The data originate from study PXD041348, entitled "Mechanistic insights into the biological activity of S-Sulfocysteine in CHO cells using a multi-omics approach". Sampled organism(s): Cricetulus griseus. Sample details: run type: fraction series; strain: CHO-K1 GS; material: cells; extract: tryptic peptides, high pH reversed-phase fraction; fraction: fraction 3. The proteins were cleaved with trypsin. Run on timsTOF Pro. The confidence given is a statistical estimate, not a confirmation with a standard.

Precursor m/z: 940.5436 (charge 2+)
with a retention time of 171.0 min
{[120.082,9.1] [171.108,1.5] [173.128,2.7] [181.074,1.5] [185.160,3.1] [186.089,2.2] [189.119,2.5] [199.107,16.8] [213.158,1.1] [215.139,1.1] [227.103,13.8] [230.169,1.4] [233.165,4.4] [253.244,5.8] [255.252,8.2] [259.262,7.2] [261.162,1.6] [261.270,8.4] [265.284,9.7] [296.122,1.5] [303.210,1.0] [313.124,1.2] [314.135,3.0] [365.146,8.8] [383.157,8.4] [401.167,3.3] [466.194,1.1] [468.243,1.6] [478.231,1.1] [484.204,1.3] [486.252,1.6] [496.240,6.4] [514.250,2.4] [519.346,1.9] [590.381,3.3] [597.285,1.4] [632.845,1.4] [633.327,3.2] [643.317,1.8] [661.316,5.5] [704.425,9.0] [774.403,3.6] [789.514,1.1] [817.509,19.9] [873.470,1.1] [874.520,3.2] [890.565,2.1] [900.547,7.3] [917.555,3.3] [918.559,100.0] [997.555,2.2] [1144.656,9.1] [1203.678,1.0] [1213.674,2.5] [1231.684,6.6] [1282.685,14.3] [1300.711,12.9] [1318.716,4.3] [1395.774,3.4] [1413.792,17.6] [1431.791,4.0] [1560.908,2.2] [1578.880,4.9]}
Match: [TMTpro]-TLANLTPESSLFIVA
Certainty: very strong, 99%
Modifications: a TMTpro tag on the N-terminus
Elemental formula: C80[13C]7H143N17[15N]2O26
Theoretical neutral mass: 1879.0627 Da
Error: +5.3 ppm
Share of listed intensity explained: 68%
Backbone bonds with an ion: 10 of 14
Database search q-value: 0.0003
Annotated peaks: 120.082 is Imm-F, 186.089 is internal AN, 199.107 is internal TP, 213.158 is internal IV, 215.139 is internal LT, 227.103 is internal PE, 233.165 is internal LF-CO, 261.162 is internal LF, 296.122 is internal PES-H2O, 314.135 is internal PES, 401.167 is internal PESS, 514.250 is internal PESSL, 519.346 is b2+, 590.381 is b3+, 661.316 is internal PESSLF, 704.425 is b4+, 789.514 is a5+, 817.509 is b5+, 890.565 is a6+, 900.547 is b6-H2O+, 918.559 is b6+, 1144.656 is b8+, 1213.674 is b9-H2O+, 1231.684 is b9+, 1300.711 is b10-H2O+, 1318.716 is b10+, 1413.792 is b11-H2O+, 1431.791 is b11+, 1578.880 is b12+